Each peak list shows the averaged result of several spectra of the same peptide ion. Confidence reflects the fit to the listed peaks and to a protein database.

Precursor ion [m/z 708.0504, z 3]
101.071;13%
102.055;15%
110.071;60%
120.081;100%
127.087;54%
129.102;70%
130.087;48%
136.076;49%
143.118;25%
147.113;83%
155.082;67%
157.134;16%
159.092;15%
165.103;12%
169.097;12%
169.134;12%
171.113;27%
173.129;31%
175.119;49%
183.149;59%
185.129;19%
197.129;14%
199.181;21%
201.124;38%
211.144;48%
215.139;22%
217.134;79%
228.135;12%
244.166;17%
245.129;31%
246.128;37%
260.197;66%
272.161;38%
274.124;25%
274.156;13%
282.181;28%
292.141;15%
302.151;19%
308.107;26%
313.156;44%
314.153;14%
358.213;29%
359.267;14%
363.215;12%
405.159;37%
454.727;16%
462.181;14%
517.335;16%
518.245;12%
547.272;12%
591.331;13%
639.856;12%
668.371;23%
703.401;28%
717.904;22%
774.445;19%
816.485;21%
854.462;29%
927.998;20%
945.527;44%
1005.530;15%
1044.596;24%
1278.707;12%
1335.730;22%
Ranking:
1. IGPFC[Carbamidomethyl]IVGPHVEIGEGTVLK - 99%
Molecular formula: C97H156N24O27S | Theoretical neutral mass: 2121.1292 Da | Matched intensity: 48% | Species: Escherichia coli
Labelled peaks: 147.113 = y1, 260.197 = y2, 359.267 = y3, 517.335 = y5, 703.401 = y7, 816.485 = y8, 945.527 = y9, 1044.596 = y10, 591.331 = y11 2+, 1278.707 = y12, 639.856 = y12 2+, 1335.730 = y13, 668.371 = y13 2+, 717.904 = y14 2+, 774.445 = y15 2+, 854.462 = y16 2+, 927.998 = y17 2+, 171.113 = b2, 129.102 = y1-H2O, 130.087 = y1-NH3, 143.118 = a2, 292.141 = internal-GPH, 302.151 = internal-GPF, 405.159 = internal-PFC[Carbamidomethyl], 462.181 = internal-GPFC[Carbamidomethyl], 518.245 = internal-PFC[Carbamidomethyl]I, 102.055 = E immonium, 110.071 = H immonium, 120.081 = F immonium

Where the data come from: Biological source: Escherichia coli. Tandem mass spectra were obtained by HCD.